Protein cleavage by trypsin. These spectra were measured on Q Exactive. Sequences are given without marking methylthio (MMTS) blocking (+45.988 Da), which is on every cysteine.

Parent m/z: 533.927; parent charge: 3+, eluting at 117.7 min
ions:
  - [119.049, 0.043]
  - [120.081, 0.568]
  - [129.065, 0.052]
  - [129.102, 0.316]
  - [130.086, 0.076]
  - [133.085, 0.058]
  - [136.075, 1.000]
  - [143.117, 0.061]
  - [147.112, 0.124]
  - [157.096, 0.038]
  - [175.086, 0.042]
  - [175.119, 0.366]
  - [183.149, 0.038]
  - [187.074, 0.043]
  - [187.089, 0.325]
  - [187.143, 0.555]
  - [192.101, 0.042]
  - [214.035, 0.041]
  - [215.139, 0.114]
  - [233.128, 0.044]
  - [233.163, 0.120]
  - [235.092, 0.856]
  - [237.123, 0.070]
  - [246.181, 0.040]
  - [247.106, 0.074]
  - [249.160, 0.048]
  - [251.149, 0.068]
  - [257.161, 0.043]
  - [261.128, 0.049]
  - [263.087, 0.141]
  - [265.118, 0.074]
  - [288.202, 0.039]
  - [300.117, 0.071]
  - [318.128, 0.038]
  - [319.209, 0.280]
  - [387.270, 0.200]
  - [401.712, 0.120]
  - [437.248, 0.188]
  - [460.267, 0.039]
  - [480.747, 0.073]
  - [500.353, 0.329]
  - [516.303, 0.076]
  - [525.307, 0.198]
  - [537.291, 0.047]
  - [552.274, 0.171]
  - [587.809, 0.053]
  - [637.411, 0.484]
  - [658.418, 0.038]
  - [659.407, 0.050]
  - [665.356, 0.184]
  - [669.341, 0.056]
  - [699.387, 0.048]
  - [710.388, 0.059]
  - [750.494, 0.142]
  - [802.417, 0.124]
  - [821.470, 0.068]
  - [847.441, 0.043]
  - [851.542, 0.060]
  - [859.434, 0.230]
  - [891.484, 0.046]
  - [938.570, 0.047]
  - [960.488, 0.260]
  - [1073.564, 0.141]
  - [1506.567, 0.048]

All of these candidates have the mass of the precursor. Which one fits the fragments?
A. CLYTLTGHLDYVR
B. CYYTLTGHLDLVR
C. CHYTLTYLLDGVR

Option A. b and y ions matched in the spectrum: 14 for A, 2 for B and 2 for C.

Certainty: 99%
Peak labels: [(136.08, "imm. Y"), (175.12, "y1"), (187.14, "internal TL-CO"), (215.14, "internal TL"), (235.09, "a2"), (237.12, "internal YT-CO"), (247.11, "internal YT-H2O"), (251.15, "internal HL"), (257.16, "y2-NH3"), (263.09, "b2"), (265.12, "internal YT"), (401.71, "y6(2+)"), (437.25, "y3"), (480.75, "y8(2+)"), (537.29, "y9(2+)"), (552.27, "y4"), (587.81, "y10(2+)"), (665.36, "y5"), (669.34, "y11(2+)"), (802.42, "y6"), (859.43, "y7"), (960.49, "y8"), (1073.56, "y9")]